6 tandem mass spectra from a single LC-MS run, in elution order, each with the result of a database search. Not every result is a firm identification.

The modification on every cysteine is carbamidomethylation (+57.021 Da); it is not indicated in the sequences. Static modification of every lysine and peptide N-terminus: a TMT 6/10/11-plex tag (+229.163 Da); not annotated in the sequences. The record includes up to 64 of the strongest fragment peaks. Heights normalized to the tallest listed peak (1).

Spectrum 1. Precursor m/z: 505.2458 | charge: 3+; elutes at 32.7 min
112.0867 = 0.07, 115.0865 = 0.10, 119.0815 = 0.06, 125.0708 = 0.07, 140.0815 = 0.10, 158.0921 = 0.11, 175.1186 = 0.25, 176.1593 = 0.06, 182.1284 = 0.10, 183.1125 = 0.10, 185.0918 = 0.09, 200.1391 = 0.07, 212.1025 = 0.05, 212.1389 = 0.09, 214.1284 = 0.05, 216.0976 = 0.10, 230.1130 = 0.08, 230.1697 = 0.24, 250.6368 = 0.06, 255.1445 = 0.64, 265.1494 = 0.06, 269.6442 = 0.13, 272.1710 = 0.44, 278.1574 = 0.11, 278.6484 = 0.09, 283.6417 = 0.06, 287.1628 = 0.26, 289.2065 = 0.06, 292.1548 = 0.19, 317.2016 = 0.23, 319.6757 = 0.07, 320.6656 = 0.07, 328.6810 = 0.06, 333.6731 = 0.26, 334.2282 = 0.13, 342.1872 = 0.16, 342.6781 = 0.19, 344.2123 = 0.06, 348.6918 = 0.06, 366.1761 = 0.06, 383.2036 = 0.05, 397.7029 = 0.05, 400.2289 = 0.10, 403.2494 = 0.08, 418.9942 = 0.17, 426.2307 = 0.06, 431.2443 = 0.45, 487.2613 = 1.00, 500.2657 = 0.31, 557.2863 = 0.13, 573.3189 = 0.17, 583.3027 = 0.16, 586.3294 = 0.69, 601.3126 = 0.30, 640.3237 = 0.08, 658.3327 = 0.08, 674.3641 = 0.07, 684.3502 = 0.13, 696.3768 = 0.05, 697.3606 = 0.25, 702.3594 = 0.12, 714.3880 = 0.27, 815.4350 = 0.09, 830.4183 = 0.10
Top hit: SNS[+79.9663]TTQVSQPR (confidence 0.95)
PTMs: phosphorylation on S3; Precursor error: +1.3 ppm; Explained intensity: 61%; Protein match: Centrosomal protein of 131 kDa (CEP131, Q9UPN4)
Fragment annotation: 175.1186 y1 | 272.1710 y2 | 400.2289 y3 | 487.2613 y4 | 586.3294 y5 | 714.3880 y6 | 815.4350 y7 | 317.2016 b1 | 431.2443 b2 | 158.0921 y1-NH3 | 255.1445 y2-NH3 | 383.2036 y3-NH3 | 696.3768 y6-H2O | 697.3606 y6-NH3 | 348.6918 y6-H2O^2 | 500.2657 b3-H3PO4 | 601.3126 b4-H3PO4 | 702.3594 b5-H3PO4 | 830.4183 b6-H3PO4 | 289.2065 a1 | 403.2494 a2 | 212.1025 internal-TQ-H2O | 216.0976 internal-SQ | 230.1130 internal-TQ | 112.0867 immonium R-NH3 | 230.1697 tag ion

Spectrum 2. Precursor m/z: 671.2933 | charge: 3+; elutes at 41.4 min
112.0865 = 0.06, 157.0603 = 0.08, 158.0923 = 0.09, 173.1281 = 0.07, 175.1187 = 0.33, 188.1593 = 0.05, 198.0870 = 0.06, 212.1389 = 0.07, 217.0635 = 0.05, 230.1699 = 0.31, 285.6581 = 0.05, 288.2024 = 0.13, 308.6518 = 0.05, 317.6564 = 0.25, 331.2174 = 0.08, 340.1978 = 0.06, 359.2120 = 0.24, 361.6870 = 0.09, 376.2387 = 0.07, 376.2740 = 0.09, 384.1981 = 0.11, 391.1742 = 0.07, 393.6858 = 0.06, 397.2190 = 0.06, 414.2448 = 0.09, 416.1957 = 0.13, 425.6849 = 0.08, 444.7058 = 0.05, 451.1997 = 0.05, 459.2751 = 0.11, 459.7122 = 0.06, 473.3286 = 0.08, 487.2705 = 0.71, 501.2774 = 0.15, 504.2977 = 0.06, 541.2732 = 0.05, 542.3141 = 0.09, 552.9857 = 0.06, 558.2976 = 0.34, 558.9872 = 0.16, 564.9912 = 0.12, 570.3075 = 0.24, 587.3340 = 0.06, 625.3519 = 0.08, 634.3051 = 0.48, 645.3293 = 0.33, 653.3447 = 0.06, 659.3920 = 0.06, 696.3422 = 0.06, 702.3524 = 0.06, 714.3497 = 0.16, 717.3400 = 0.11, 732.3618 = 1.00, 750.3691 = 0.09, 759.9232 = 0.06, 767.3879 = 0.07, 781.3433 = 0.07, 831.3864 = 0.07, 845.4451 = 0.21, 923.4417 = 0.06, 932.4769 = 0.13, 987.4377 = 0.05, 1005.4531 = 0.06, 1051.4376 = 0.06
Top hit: EQM[+15.9949]M[+15.9949]NSSISSGSGS[+79.9663]LR (confidence 0.90) or EQM[+15.9949]M[+15.9949]NSSISSGS[+79.9663]GSLR (confidence 0.05)
PTMs: oxidation on M3, oxidation on M4 and phosphorylation on S14; Precursor error: -0.5 ppm; Explained intensity: 63%; Protein match: Disks large homolog 1 (DLG1, Q12959)
Fragment annotation, taking the likeliest candidate: 175.1187 y1 | 288.2024 y2 | 359.2120 b1 | 487.2705 b2 | 634.3051 b3 | 781.3433 b4 | 158.0923 y1-NH3 | 414.2448 y4-H3PO4 | 501.2774 y5-H3PO4 | 558.2976 y6-H3PO4 | 645.3293 y7-H3PO4 | 732.3618 y8-H3PO4 | 845.4451 y9-H3PO4 | 932.4769 y10-H3PO4 | 570.3075 b3-CH4SO | 717.3400 b4-CH4SO | 831.3864 b5-CH4SO | 1005.4531 b7-CH4SO | 1051.4376 b7-H2O | 331.2174 a1 | 459.2751 a2 | 112.0865 immonium R-NH3 | 230.1699 tag ion

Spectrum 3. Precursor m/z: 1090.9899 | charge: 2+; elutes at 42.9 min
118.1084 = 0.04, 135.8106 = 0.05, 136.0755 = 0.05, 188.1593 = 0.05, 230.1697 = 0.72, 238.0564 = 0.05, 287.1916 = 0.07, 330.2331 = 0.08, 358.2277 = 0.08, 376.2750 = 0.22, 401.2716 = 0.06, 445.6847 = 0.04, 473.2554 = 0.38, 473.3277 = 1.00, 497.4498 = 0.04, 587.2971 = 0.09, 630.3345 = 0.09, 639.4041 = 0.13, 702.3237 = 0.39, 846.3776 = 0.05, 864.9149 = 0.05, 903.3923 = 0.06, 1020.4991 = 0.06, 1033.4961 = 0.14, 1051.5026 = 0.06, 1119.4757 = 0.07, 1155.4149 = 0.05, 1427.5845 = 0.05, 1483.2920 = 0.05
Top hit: GADNDGSGSESGYTT[+79.9663]PK (confidence 0.70) or GADNDGSGSESGYT[+79.9663]TPK (confidence 0.10) or GADNDGSGSES[+79.9663]GYTTPK (confidence 0.10) or GADNDGSGSESGY[+79.9663]TTPK (confidence 0.05)
Protein match: FMR1-interacting protein NUFIP2 (NUFIP2, Q7Z417)
Fragment annotation, taking the likeliest candidate: 376.2750 y1 | 473.3277 y2 | 287.1916 b1 | 358.2277 b2 | 473.2554 b3 | 587.2971 b4 | 702.3237 b5 | 846.3776 b7 | 903.3923 b8 | 1119.4757 b10 | 330.2331 a2 | 136.0755 immonium Y | 230.1697 tag ion

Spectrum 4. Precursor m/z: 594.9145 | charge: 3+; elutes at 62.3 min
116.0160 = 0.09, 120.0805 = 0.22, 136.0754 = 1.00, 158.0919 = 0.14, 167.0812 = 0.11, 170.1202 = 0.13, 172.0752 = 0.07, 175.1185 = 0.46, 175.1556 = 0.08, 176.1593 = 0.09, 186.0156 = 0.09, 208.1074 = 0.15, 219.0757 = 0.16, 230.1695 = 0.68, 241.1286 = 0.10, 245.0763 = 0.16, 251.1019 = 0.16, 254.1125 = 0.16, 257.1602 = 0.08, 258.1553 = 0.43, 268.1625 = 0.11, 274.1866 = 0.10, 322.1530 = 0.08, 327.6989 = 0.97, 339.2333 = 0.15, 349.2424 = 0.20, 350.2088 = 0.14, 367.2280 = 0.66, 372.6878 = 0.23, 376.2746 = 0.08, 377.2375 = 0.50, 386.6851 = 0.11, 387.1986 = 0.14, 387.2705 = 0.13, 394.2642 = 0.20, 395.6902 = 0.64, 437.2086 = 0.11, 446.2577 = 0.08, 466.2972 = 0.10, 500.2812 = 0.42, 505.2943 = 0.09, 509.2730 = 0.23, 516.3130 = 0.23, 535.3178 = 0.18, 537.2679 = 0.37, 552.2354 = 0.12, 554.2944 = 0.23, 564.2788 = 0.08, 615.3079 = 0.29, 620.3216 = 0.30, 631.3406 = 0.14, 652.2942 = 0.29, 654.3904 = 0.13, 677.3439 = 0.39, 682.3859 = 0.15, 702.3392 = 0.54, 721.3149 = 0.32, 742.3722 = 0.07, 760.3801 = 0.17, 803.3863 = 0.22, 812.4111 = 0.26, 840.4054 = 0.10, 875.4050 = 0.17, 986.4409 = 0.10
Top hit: FCDS[+79.9663]PTSDLEM[+15.9949]R (confidence 0.80) or FCDSPTS[+79.9663]DLEM[+15.9949]R (confidence 0.15) or FCDSPT[+79.9663]SDLEM[+15.9949]R (confidence 0.05)
Protein match: Zinc finger protein 609 (ZNF609, O15014)
Fragment annotation, taking the likeliest candidate: 175.1185 y1 | 322.1530 y2 | 564.2788 y4 | 377.2375 b1 | 537.2679 b2 | 652.2942 b3 | 158.0919 y1-NH3 | 258.1553 y2-CH4SO | 387.1986 y3-CH4SO | 500.2812 y4-CH4SO | 615.3079 y5-CH4SO | 702.3392 y6-CH4SO | 803.3863 y7-CH4SO | 721.3149 b4-H3PO4 | 349.2424 a1 | 509.2730 a2 | 120.0805 immonium F | 230.1695 tag ion

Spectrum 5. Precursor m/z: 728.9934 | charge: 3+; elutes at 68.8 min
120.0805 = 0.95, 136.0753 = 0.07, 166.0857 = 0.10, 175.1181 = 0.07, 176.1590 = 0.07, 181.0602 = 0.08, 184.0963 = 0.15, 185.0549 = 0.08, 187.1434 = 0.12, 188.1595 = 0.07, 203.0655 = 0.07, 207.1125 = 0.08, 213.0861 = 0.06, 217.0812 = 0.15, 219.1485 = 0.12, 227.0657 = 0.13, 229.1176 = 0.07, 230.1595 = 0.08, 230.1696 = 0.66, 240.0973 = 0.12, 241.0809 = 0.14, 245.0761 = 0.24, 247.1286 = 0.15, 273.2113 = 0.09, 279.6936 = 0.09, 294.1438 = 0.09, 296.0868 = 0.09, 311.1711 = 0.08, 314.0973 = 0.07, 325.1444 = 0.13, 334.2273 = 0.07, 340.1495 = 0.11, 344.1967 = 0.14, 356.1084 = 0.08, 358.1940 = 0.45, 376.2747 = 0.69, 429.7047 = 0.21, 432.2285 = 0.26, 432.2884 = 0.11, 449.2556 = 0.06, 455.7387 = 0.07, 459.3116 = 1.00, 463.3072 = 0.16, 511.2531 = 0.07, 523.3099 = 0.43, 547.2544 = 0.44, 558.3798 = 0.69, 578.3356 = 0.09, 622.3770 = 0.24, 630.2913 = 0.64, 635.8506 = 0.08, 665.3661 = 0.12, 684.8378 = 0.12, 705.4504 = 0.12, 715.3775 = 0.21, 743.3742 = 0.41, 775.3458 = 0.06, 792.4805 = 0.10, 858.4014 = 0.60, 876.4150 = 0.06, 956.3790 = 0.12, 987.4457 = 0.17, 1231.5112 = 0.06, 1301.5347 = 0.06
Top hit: SDDT[+79.9663]LDEEDSFVM[+15.9949]K (confidence 0.99)
PTMs: phosphorylation on T4 and oxidation on M13; Precursor error: -0.2 ppm; Explained intensity: 59%; Protein match: Death-associated protein kinase 1 (DAPK1, P53355)
Fragment annotation: 376.2747 y1 | 523.3099 y2 | 622.3770 y3 | 432.2285 b2 | 547.2544 b3 | 956.3790 b6 | 459.3116 y2-CH4SO | 558.3798 y3-CH4SO | 705.4504 y4-CH4SO | 792.4805 y5-CH4SO | 630.2913 b4-H3PO4 | 743.3742 b5-H3PO4 | 858.4014 b6-H3PO4 | 987.4457 b7-H3PO4 | 1231.5112 b9-H3PO4 | 120.0805 immonium F | 230.1696 tag ion

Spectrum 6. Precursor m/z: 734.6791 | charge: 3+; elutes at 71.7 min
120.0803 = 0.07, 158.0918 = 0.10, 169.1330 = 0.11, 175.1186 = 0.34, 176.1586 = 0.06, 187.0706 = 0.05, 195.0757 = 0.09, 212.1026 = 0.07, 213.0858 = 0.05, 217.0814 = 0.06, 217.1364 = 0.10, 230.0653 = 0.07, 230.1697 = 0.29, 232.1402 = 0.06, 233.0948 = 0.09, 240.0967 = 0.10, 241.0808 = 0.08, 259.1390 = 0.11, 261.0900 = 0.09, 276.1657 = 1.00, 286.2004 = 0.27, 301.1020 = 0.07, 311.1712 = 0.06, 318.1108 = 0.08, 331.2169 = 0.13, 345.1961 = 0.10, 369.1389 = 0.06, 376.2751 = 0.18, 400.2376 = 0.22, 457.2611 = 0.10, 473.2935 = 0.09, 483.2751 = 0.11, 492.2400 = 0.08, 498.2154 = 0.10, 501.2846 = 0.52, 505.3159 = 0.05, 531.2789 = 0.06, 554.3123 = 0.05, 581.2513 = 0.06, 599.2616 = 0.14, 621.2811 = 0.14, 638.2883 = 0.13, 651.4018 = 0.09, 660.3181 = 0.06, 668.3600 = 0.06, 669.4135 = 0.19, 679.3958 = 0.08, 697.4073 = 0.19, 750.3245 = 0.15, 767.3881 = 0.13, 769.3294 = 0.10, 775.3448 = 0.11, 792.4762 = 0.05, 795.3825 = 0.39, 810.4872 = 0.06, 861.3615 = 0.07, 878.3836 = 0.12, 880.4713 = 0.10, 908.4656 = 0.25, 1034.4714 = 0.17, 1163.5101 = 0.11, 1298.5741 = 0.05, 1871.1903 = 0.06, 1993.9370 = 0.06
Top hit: TS[+79.9663]TPVIMEGVQEETDTR (confidence 0.90) or TST[+79.9663]PVIMEGVQEETDTR (confidence 0.05)
PTMs: phosphorylation on S2; Precursor error: +1.3 ppm; Explained intensity: 63%; Protein match: Biorientation of chromosomes in cell division protein 1-like 1 (BOD1L1, Q8NFC6)
Fragment annotation, taking the likeliest candidate: 175.1186 y1 | 276.1657 y2 | 492.2400 y4 | 621.2811 y5 | 750.3245 y6 | 878.3836 y7 | 1034.4714 y9 | 1163.5101 y10 | 331.2169 b1 | 498.2154 b2 | 599.2616 b3 | 795.3825 b5 | 908.4656 b6 | 158.0918 y1-NH3 | 259.1390 y2-NH3 | 861.3615 y7-NH3 | 400.2376 b2-H3PO4 | 501.2846 b3-H3PO4 | 581.2513 b3-H2O | 697.4073 b5-H3PO4 | 810.4872 b6-H3PO4 | 767.3881 a5 | 880.4713 a6 | 187.0706 internal-EG | 217.0814 internal-TD | 233.0948 internal-ME-CO | 261.0900 internal-ME | 318.1108 internal-MEG | 230.1697 tag ion

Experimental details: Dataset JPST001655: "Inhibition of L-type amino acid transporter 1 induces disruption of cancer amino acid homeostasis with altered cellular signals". Organism of origin: Homo sapiens. Phosphoproteomics of three human biliary tract cancer cell lines treated briefly with the LAT1 inhibitor JPH203 versus untreated controls. Cells were treated for 15 or 30 minutes to find immediate phosphorylation signaling changes. Sample details: material: biliary tract cancer cells; strain: KKU-100; time: 30 min; extract: Fe(III)-IMAC phosphopeptide enrichment. Enzymatic digestion was performed using trypsin. The instrument was Q Exactive.